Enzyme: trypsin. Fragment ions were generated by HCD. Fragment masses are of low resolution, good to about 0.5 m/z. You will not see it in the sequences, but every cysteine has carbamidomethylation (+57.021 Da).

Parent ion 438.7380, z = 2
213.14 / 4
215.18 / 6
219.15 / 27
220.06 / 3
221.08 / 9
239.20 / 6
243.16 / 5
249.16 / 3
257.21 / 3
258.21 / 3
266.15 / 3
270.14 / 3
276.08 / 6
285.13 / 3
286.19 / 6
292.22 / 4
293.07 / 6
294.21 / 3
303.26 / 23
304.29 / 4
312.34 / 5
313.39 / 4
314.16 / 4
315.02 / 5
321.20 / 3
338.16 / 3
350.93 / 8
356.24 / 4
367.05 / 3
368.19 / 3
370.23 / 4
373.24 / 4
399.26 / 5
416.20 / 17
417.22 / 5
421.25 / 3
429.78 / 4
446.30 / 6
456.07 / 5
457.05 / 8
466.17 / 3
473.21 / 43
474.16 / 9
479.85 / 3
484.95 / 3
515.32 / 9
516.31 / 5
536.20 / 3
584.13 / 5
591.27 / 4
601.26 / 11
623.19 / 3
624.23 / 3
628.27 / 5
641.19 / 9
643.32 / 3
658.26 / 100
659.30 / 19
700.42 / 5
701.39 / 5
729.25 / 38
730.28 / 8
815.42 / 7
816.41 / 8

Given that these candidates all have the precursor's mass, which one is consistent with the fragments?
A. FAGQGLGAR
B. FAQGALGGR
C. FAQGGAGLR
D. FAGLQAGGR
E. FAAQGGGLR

Select A (FAGQGLGAR). Matched fragment ions of the b and y series: 8 for A, 5 for B, 6 for C, 5 for D and 4 for E.

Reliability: confident
Peak labels:
303.26: y3
416.20: y4
473.21: y5
601.26: y6
658.26: y7
729.25: y8
219.15: b2
276.08: b3
285.13: y3-H2O
641.19: y7-NH3
417.22: y4 isotope
474.16: y5 isotope
659.30: y7 isotope
730.28: y8 isotope